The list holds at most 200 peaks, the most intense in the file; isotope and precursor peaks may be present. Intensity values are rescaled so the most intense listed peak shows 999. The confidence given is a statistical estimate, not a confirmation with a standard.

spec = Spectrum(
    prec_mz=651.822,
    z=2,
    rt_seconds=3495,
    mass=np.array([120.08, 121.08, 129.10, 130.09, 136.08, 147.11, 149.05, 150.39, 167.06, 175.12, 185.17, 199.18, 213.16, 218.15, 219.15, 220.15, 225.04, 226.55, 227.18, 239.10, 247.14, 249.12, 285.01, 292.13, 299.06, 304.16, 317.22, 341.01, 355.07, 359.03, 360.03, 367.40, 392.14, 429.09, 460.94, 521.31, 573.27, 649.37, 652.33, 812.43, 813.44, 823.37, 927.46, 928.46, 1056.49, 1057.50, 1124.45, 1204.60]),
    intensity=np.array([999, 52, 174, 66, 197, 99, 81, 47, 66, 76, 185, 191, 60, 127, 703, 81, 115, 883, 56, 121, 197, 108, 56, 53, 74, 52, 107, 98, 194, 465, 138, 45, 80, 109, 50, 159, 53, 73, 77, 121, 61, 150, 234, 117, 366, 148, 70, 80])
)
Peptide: VFEDYQGFVAK (very strong, 99%)
Modifications: none
Formula: C62H87N13O18
Share of listed intensity explained: 54%
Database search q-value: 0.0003
Stretches of unproven order: V1-F2, G7-F8
Peak identities: 147.11 = y1 | 218.15 = y2 | 317.22 = y3 | 521.31 = y5 | 649.37 = y6 | 812.43 = y7 | 927.46 = y8 | 1056.49 = y9 | 247.14 = b2 | 129.10 = y1-18 | 130.09 = y1-17 | 219.15 = a2 | 292.13 = internal YQ | 304.16 = internal GFV | 392.14 = internal FED | 120.08 = F immonium | 136.08 = Y immonium | 121.08 = F immonium isotope | 220.15 = a2 isotope | 813.44 = y7 isotope | 928.46 = y8 isotope | 1057.50 = y9 isotope

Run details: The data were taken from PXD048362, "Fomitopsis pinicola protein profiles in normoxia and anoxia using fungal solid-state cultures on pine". Source organism: Fomitopsis pinicola. The digest was prepared with trypsin. What were the spectra measured on? Orbitrap Exploris 480.